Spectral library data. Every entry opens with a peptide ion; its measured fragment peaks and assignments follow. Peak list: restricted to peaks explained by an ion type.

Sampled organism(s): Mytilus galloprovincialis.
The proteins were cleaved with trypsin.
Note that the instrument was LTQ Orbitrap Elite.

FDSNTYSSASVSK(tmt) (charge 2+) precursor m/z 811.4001
m/z 120.08, intensità 64 imm F
m/z 136.08, intensità 24 imm Y
m/z 157.06, intensità 6 int. SS-H2O
m/z 175.07, intensità 6 int. SS
m/z 185.06, intensità 5 int. DS-H2O
m/z 198.09, intensità 17 int. NT-H2O
m/z 202.08, intensità 23 int. SN
m/z 203.07, intensità 12 int. DS
m/z 216.10, intensità 21 int. NT
m/z 228.10, intensità 10 int. SSA-H2O
m/z 230.17, intensità 100 intact tag
m/z 235.11, intensità 37 a2
m/z 237.12, intensità 13 int. TY-CO
m/z 246.11, intensità 5 int. SSA
m/z 263.10, intensità 56 b2
m/z 265.12, intensità 7 int. TY
m/z 285.12, intensità 26 int. SNT-H2O
m/z 303.13, intensità 13 int. SNT
m/z 317.11, intensità 6 int. DSN
m/z 332.12, intensità 13 b3-H2O
m/z 350.13, intensità 12 b3
m/z 376.28, intensità 40 y1
m/z 418.16, intensità 8 int. DSNT
m/z 446.17, intensità 5 b4-H2O
m/z 463.31, intensità 94 y2
m/z 547.21, intensità 7 b5-H2O
m/z 562.38, intensità 29 y3
m/z 649.41, intensità 63 y4
m/z 720.45, intensità 36 y5
m/z 807.48, intensità 46 y6
m/z 876.50, intensità 9 y7-H2O
m/z 894.51, intensità 67 y7
m/z 1057.57, intensità 23 y8
Estimated confidence: 99%

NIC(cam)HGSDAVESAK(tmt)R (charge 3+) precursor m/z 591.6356
m/z 110.07, intensità 70 imm H
m/z 133.04, intensità 23 imm C(cam)
m/z 167.09, intensità 5 int. HG-CO
m/z 175.12, intensità 17 y1
m/z 195.09, intensità 17 int. HG
m/z 200.14, intensità 100 a2
m/z 228.13, intensità 12 b2
m/z 230.17, intensità 24 intact tag
m/z 242.08, intensità 6 int. GSD-H2O
m/z 260.09, intensità 9 int. GSD
m/z 270.10, intensità 13 int. C(cam)H-CO
m/z 274.10, intensità 4 int. SDA
m/z 298.10, intensità 29 int. C(cam)H
m/z 331.12, intensità 6 int. GSDA
m/z 345.73, intensità 7 y4++
m/z 355.12, intensità 6 int. C(cam)HG
m/z 388.16, intensità 5 b3
m/z 397.15, intensità 5 int. HGSD
m/z 515.35, intensità 5 y2-NH3
m/z 586.39, intensità 4 y3-NH3
m/z 596.33, intensità 8 y9++
m/z 673.42, intensità 8 y4-NH3
m/z 690.45, intensità 12 y4
m/z 784.30, intensità 4 b7
m/z 801.48, intensità 4 y5-H2O
m/z 802.46, intensità 18 y5-NH3
m/z 819.49, intensità 12 y5
m/z 901.53, intensità 6 y6-NH3
m/z 989.59, intensità 35 y7
m/z 1191.65, intensità 5 y9
m/z 1248.68, intensità 88 y10
m/z 1385.73, intensità 17 y11
Estimated confidence: 99%

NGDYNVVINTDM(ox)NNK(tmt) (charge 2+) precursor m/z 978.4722
m/z 136.08, intensità 67 imm Y
m/z 155.04, intensità 12 b2-NH3
m/z 172.07, intensità 47 b2
m/z 230.17, intensità 100 intact tag
m/z 269.09, intensità 13 b3-H2O
m/z 270.07, intensità 34 b3-NH3
m/z 287.10, intensità 90 b3
m/z 376.28, intensità 31 y1
m/z 377.18, intensità 14 int. YNV
m/z 393.14, intensità 12 int. DYN
m/z 422.17, intensità 10 a4
m/z 432.15, intensità 11 b4-H2O
m/z 450.16, intensità 25 b4
m/z 490.32, intensità 24 y2
m/z 547.18, intensità 20 b5-NH3
m/z 564.20, intensità 11 b5
m/z 604.36, intensità 41 y3
m/z 646.25, intensità 16 b6-NH3
m/z 663.27, intensità 20 b6
m/z 687.40, intensità 43 y4-CH4SO
m/z 802.43, intensità 20 y5-CH4SO
m/z 903.48, intensità 30 y6-CH4SO
m/z 1017.52, intensità 58 y7-CH4SO
m/z 1130.60, intensità 45 y8-CH4SO
m/z 1229.66, intensità 30 y9-CH4SO
Estimated confidence: 99%

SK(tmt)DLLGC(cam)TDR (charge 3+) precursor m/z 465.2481
m/z 112.09, intensità 1 imm R-NH3
m/z 133.04, intensità 3 imm C(cam)
m/z 158.09, intensità 4 y1-NH3
m/z 175.12, intensità 18 y1
m/z 189.09, intensità 1 int. TD-CO
m/z 217.08, intensità 2 int. TD
m/z 218.06, intensità 6 int. GC(cam)
m/z 230.17, intensità 14 intact tag
m/z 234.09, intensità 1 int. C(cam)T-CO
m/z 262.09, intensità 1 int. C(cam)T
m/z 273.12, intensità 5 y2-NH3
m/z 290.15, intensità 3 y2
m/z 319.11, intensità 1 int. GC(cam)T
m/z 374.17, intensità 5 y3-NH3
m/z 391.19, intensità 6 y3
m/z 417.30, intensità 5 a2
m/z 427.29, intensità 1 b2-H2O
m/z 473.29, intensità 5 int. K(tmt)D
m/z 534.20, intensità 2 y4-NH3
m/z 551.22, intensità 6 y4
m/z 560.32, intensità 100 b3
m/z 591.22, intensità 3 y5-NH3
m/z 608.24, intensità 47 y5
m/z 645.41, intensità 7 a4
m/z 673.41, intensità 10 b4
m/z 704.30, intensità 1 y6-NH3
m/z 721.33, intensità 21 y6
m/z 834.42, intensità 1 y7
Estimated confidence: 99%

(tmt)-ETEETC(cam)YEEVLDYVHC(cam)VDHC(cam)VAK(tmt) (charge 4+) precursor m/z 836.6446
m/z 102.05, intensità 16 imm E
m/z 110.07, intensità 31 imm H
m/z 133.04, intensità 29 imm C(cam)
m/z 136.08, intensità 100 imm Y
m/z 201.12, intensità 7 int. EV-CO
m/z 229.12, intensità 11 int. EV
m/z 230.17, intensità 22 intact tag
m/z 231.10, intensità 5 int. TE
m/z 237.14, intensità 5 int. VH
m/z 241.08, intensità 7 int. EE-H2O
m/z 251.10, intensità 5 int. DY-CO
m/z 259.09, intensità 12 int. EE
m/z 265.12, intensità 8 int. YE-CO
m/z 279.10, intensità 4 int. DY
m/z 293.11, intensità 12 int. YE
m/z 298.10, intensità 19 int. HC(cam)
m/z 328.19, intensità 8 int. VLD
m/z 331.22, intensità 4 a1
m/z 359.21, intensità 12 b1
m/z 376.28, intensità 20 y1
m/z 392.18, intensità 8 int. LDY
m/z 397.17, intensità 8 int. VHC(cam)
m/z 422.16, intensità 5 int. YEE
m/z 447.31, intensità 31 y2
m/z 460.26, intensità 14 b2
m/z 512.19, intensità 19 int. HC(cam)VD
m/z 546.38, intensità 26 y3
m/z 561.31, intensità 8 a3
m/z 589.31, intensità 45 b3
m/z 690.35, intensità 16 a4
m/z 706.42, intensità 33 y4
m/z 718.35, intensità 63 b4
m/z 727.37, intensità 4 y10++
m/z 791.40, intensità 11 a5
m/z 801.39, intensità 36 b5-H2O
m/z 819.40, intensità 50 b5
m/z 843.47, intensità 30 y5
m/z 951.43, intensità 29 a6
m/z 958.50, intensità 20 y6
m/z 961.42, intensità 4 b6-H2O
m/z 979.43, intensità 57 b6
m/z 1057.56, intensità 10 y7
m/z 1114.50, intensità 5 a7
m/z 1142.49, intensità 11 b7
m/z 1217.60, intensità 34 y8
m/z 1271.53, intensità 16 b8
m/z 1354.66, intensità 37 y9
m/z 1400.58, intensità 16 b9
m/z 1844.90, intensità 6 y13
Estimated confidence: 90%